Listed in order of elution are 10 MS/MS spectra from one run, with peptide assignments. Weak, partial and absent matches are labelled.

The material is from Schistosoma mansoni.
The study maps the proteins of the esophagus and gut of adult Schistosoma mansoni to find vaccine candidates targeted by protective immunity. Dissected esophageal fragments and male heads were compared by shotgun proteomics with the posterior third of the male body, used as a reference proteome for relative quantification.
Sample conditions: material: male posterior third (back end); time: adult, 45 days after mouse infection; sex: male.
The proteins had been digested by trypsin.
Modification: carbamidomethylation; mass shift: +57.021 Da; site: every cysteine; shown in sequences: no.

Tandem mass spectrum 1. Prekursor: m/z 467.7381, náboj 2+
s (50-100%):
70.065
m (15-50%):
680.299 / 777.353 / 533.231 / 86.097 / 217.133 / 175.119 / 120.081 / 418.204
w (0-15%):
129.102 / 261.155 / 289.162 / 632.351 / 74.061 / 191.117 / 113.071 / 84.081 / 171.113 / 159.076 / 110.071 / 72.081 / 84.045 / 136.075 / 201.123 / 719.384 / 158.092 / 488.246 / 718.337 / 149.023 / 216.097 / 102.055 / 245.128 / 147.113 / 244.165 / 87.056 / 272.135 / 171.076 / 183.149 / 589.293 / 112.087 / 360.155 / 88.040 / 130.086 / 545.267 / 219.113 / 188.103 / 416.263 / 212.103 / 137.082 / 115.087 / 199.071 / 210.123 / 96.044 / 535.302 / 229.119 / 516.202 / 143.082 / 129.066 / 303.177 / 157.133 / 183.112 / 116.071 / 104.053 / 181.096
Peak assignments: 175.119 y1; 535.302 y4; 632.351 y5; 719.384 y6; 216.097 b2; 158.092 y1-NH3; 199.071 b2-NH3; 87.056 a1; 188.103 a2; 70.065 P immonium; 72.081 V immonium; 74.061 T immonium; 112.087 R-NH3 immonium; 120.081 F immonium
Interpretation: NTSPNFVR 55%
Observed mass: 933.462 Da
Probably co-isolated: GTPFDENR (2+, m/z 468.21): 159.076 b2; 289.162 y2; 418.204 y3; 533.231 y4; 680.299 y5; 777.353 y6

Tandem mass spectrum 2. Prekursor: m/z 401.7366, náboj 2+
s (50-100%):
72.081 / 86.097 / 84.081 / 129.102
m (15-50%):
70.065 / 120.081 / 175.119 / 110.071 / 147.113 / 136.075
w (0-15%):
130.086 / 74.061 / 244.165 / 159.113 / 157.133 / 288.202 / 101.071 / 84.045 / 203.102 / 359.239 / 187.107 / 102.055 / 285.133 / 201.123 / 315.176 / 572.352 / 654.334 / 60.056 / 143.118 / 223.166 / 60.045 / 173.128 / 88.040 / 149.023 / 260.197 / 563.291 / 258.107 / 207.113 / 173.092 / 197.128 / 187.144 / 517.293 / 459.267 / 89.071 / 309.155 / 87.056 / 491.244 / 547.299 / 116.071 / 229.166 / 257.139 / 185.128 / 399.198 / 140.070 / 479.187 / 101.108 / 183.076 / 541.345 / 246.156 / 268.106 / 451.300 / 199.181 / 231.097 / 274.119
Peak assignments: 147.113 y1; 260.197 y2; 517.293 y4; 187.107 b2; 129.102 y1-H2O; 130.086 y1-NH3; 159.113 a2; 60.045 S immonium; 72.081 V immonium; 84.045 E-H2O immonium; 84.081 K-NH3 immonium; 86.097 L/I immonium; 101.071 Q immonium; 101.108 K immonium; 102.055 E immonium
Interpretation: VSVEQLK 35%
Observed mass: 801.459 Da

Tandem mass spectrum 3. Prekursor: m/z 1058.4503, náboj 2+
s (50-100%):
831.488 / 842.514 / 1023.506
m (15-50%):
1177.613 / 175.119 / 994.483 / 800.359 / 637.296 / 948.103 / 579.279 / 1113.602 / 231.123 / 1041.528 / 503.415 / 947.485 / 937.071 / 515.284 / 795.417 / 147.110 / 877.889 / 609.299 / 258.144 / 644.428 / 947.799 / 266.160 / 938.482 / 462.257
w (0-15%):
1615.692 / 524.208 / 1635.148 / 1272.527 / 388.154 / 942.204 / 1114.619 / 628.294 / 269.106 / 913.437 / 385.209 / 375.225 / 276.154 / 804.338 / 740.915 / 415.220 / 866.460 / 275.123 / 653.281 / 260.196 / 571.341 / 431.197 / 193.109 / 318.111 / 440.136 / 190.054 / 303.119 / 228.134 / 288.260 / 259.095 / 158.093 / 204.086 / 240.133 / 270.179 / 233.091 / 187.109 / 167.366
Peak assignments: -
Interpretation: no peptide assigned
Observed mass: 2114.886 Da

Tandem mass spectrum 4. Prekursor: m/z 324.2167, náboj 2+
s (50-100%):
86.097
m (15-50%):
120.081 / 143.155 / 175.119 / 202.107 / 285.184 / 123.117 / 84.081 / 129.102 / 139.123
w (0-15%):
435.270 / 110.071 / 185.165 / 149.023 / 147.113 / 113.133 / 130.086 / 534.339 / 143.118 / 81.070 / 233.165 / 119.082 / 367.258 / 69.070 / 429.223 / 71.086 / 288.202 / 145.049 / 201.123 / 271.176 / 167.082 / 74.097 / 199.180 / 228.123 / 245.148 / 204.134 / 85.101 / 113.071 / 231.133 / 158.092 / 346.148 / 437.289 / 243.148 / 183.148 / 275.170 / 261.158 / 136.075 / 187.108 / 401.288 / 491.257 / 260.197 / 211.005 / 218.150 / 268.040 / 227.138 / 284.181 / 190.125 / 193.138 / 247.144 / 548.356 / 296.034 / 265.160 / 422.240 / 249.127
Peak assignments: -
Interpretation: unknown
Observed mass: 646.419 Da

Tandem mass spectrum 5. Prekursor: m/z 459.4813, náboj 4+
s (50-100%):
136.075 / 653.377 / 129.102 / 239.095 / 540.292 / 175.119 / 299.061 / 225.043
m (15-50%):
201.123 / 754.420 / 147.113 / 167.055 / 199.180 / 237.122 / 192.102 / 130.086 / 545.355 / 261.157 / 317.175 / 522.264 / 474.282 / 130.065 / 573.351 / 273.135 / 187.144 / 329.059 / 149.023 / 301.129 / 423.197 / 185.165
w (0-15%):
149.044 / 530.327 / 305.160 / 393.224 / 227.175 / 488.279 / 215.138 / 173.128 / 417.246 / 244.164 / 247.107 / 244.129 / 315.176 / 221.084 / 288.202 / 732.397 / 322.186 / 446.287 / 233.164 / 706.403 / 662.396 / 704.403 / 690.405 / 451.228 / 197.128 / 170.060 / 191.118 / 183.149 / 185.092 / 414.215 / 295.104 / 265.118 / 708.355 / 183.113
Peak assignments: -
Interpretation: unknown
Observed mass: 1833.896 Da

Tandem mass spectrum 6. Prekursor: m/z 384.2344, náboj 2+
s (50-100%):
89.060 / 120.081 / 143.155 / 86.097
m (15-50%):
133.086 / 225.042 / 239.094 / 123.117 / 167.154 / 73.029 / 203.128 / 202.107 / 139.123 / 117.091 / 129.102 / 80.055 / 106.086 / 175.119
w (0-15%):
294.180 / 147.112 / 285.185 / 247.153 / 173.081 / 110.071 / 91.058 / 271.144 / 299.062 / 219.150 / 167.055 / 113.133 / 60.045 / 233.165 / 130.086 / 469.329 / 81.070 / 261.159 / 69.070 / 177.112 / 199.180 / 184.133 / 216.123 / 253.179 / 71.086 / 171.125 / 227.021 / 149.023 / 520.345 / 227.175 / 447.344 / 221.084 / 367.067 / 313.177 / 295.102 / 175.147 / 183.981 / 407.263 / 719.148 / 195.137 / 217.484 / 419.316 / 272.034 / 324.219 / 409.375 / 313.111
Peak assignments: -
Interpretation: no reliable match
Observed mass: 766.454 Da

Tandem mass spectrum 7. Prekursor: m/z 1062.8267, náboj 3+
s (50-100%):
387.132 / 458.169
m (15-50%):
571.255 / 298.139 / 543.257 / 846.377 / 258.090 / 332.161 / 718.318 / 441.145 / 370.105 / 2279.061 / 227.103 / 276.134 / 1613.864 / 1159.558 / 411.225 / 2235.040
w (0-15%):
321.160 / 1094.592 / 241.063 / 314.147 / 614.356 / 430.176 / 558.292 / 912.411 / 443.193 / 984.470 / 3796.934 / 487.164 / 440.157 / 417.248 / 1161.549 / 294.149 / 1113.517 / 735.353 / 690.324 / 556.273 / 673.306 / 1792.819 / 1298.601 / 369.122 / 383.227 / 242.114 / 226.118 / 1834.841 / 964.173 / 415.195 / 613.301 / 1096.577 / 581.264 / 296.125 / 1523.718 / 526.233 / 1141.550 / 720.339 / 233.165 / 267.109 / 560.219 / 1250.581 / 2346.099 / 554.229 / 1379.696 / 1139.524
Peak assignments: -
Interpretation: none found
Observed mass: 3185.458 Da

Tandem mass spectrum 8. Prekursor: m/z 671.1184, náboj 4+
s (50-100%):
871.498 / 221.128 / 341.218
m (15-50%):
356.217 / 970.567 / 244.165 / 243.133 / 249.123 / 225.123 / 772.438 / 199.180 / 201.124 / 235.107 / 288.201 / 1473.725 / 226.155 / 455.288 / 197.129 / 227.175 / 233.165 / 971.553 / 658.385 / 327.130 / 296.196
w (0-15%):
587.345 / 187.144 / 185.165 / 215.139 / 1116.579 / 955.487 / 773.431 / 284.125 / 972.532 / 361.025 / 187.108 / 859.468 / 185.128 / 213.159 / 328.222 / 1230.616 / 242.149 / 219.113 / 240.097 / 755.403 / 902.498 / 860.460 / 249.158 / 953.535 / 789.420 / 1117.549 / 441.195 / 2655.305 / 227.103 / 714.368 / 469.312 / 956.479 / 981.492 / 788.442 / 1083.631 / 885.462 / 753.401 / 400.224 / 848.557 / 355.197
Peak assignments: -
Interpretation: unknown
Observed mass: 2680.444 Da

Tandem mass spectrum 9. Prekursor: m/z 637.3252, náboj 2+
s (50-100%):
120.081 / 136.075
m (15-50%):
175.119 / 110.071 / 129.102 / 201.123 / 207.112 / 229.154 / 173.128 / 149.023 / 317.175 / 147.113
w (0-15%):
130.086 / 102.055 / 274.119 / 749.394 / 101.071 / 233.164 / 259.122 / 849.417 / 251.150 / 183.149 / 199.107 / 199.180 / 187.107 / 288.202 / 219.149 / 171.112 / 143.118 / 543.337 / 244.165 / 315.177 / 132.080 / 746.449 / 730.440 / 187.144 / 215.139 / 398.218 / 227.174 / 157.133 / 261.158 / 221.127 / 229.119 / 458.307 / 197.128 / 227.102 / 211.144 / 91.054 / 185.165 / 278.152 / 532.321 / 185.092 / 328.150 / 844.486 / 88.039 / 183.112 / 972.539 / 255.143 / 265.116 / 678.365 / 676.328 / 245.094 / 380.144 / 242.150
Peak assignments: -
Interpretation: no confident match
Observed mass: 1272.636 Da

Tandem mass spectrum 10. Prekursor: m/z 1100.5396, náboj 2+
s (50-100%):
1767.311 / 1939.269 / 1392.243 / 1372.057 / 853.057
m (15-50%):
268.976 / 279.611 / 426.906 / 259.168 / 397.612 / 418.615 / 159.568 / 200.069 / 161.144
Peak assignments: -
Interpretation: unidentified
Observed mass: 2199.065 Da